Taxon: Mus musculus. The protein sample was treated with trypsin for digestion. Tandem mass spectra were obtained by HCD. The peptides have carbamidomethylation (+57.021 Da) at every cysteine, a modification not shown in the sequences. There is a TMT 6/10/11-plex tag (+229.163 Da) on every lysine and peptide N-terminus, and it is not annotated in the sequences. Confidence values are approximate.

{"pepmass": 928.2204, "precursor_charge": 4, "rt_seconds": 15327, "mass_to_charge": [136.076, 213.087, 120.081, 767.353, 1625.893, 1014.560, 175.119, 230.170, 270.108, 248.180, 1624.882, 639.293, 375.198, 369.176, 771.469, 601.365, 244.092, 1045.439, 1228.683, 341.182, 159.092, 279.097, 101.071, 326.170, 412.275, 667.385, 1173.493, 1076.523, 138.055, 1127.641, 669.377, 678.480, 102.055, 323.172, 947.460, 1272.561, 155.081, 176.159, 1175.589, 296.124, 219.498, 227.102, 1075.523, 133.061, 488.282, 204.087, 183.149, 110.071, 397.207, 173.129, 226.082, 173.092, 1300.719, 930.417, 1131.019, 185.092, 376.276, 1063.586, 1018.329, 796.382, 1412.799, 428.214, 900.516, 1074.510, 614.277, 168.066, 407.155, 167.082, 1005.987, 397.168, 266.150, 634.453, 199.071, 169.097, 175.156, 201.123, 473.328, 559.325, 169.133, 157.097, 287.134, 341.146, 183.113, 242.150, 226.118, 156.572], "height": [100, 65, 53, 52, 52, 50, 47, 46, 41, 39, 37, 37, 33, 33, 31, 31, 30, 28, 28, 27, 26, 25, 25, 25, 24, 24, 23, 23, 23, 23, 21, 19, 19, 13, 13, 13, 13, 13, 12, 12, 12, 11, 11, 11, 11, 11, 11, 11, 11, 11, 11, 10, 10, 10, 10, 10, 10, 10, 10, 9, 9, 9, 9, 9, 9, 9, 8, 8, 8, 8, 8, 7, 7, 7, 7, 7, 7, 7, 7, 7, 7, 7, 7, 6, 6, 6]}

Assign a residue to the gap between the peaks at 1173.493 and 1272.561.
Spacing 99.068 -> valine (V), residue mass 99.068.

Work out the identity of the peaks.
136.076,imm Y
213.087,internal PD
767.353,b4
1625.893,y15 isotope
1014.560,y9
175.119,y1
230.170,cleaved tag
270.108,internal PDG
1624.882,y15
639.293,b3
375.198,y3
369.176,a1
771.469,y7
601.365,y5
244.092,internal DQ
1045.439,b6
1228.683,y11
279.097,internal YD
101.071,imm Q
326.170,internal LPD
412.275,b2-H3PO4
1173.493,b7
1127.641,y10
669.377,b4-H3PO4
102.055,imm E
947.460,b6-H3PO4
1272.561,b8
155.081,internal AT-H2O
1075.523,b7-H3PO4
488.282,y4
397.207,internal PDLA
173.129,internal SL-CO
173.092,internal AT
930.417,b5
185.092,internal PD-CO
1412.799,y13
900.516,y8
407.155,internal QYD
397.168,b1
201.123,internal SL
157.097,internal GV
287.134,y2-NH3
183.113,internal SL-H2O

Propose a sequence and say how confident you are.
- S[Phospho]LEQYDQVPDGVSGTSLPDLATLNEGILLAER (99%)

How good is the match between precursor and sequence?
Calc. m/z 928.2157, error +5.0 ppm.

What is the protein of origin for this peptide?
Epidermal growth factor receptor substrate 15-like 1 (Eps15l1, Q60902), residues 558 to 589.